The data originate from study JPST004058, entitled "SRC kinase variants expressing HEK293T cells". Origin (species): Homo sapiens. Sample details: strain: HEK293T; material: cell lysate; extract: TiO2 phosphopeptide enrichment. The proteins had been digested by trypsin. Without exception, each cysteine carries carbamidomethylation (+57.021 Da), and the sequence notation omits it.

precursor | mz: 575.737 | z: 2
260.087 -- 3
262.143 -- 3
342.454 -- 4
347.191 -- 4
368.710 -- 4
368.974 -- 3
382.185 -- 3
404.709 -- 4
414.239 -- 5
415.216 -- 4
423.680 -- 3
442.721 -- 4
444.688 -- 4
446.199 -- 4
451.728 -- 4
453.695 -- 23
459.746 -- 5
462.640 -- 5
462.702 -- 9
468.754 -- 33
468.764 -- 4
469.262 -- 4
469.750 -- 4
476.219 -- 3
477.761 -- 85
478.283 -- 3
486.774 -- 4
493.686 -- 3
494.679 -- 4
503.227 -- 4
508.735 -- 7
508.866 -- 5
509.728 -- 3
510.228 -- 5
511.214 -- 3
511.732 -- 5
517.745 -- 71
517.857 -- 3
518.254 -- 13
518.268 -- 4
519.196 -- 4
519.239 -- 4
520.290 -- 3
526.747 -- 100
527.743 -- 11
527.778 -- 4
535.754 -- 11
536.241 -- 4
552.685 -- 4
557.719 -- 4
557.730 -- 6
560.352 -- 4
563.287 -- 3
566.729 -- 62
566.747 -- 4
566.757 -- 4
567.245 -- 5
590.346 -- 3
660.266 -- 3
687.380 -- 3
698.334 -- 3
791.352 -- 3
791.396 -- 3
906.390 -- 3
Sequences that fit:
* ERS(ph)RS(ph)IDK: very strong, 99%
Calculated monoisotopic mass: 1149.4581 Da | Backbone bonds with an ion: 3 of 7 | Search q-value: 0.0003 | Organism: Homo sapiens | Precursor neutral mass: 1149.459 Da | Order not fixed by the main ion series: R2-S3, R4-I6, D7-K8
Annotation:
526.747	parent-H3PO4++
566.729	parent-H2O++
453.695	b7-H3PO4++
906.390	b7-H3PO4
511.214	y7++
262.143	y2
493.686	b7-H2O++
791.352	b6-H3PO4
698.334	y5